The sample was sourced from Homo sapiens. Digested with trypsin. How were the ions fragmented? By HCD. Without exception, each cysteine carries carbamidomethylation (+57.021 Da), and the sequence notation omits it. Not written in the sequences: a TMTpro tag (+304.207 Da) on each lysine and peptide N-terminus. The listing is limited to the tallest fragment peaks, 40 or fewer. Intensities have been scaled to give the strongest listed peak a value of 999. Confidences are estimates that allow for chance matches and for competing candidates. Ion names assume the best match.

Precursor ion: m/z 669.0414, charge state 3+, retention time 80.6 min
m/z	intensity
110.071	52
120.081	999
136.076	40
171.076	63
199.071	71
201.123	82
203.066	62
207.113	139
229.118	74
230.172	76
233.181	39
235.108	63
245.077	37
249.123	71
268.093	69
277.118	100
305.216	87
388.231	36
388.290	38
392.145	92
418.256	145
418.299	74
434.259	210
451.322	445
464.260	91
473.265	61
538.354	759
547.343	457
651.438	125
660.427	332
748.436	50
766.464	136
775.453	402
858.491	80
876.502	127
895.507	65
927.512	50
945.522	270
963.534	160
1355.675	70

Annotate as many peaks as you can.
immonium F = 120.081, internal-LS = 201.123, internal-SF-CO = 207.113, internal-LD = 229.118, internal-SF = 235.108, internal-ED = 245.077, internal-FE-CO = 249.123, internal-FE = 277.118, tag ion = 305.216, internal-FED = 392.145, b1 = 434.259, y1 = 451.322, y2 = 538.354, b2 = 547.343, y3 = 651.438, b3 = 660.427, y4 = 766.464, b4 = 775.453, b5-H2O = 858.491, b5 = 876.502, y5 = 895.507, b6-H2O = 945.522, b6 = 963.534

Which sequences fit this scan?
1. ELLDTSFEDLSK 0.99

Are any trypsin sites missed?
No site was missed.

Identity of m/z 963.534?
You are looking at b6 at m/z 963.534, which corresponds to the first 6 residues (ELLDTS), charge 1+.

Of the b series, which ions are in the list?
b1, b2, b3, b4, b5 and b6.